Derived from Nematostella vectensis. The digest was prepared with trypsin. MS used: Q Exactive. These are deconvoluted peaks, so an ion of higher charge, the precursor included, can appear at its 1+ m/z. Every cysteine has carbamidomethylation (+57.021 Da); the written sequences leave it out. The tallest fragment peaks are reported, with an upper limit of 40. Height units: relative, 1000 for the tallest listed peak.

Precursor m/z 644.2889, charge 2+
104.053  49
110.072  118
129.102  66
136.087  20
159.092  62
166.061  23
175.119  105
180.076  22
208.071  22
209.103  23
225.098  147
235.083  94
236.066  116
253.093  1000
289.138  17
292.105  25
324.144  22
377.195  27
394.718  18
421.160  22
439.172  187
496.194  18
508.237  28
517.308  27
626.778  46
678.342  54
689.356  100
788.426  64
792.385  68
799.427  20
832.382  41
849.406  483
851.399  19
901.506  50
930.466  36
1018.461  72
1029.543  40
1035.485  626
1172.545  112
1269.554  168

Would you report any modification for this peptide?
No, there is none to report.

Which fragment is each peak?
- 175.119: y1
- 377.195: y3
- 508.237: y4
- 678.342: y6
- 792.385: y7
- 849.406: y8
- 1035.485: y9
- 1172.545: y10
- 253.093: b2
- 439.172: b3
- 496.194: b4
- 832.382: y8-NH3
- 1018.461: y9-NH3
- 235.083: b2-H2O
- 421.160: b3-H2O
- 225.098: a2
- 324.144: internal HW
- 104.053: imm M
- 110.072: imm H
- 159.092: imm W

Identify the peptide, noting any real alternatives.
DHWGNGLMAMR (confidence 0.99)